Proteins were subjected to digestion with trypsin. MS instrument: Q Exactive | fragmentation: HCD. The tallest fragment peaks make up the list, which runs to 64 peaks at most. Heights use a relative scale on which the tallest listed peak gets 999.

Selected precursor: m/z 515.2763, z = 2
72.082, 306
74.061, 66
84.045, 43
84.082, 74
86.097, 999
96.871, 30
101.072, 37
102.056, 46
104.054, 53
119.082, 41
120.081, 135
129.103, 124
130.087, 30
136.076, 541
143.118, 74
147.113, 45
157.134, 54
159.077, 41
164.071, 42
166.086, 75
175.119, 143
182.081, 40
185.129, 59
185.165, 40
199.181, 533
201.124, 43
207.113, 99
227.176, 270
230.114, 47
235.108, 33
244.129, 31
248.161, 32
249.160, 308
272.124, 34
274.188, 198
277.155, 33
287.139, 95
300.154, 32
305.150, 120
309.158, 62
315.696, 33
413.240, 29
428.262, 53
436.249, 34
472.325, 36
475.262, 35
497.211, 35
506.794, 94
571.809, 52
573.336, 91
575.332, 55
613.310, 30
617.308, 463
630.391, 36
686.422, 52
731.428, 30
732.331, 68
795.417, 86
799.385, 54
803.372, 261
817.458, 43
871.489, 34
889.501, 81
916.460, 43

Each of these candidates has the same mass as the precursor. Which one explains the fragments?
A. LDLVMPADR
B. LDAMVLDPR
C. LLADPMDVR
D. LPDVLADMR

The answer is C.

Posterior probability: 0.99
Assignments: 72.082 is imm V, 86.097 is imm L/I, 104.054 is imm M, 157.134 is LA-CO internal, 175.119 is y1, 185.129 is LA internal, 199.181 is a2, 227.176 is b2, 274.188 is y2, 300.154 is y5-H2O++, 309.158 is y5++, 413.240 is b4, 617.308 is y5, 732.331 is y6, 803.372 is y7, 916.460 is y8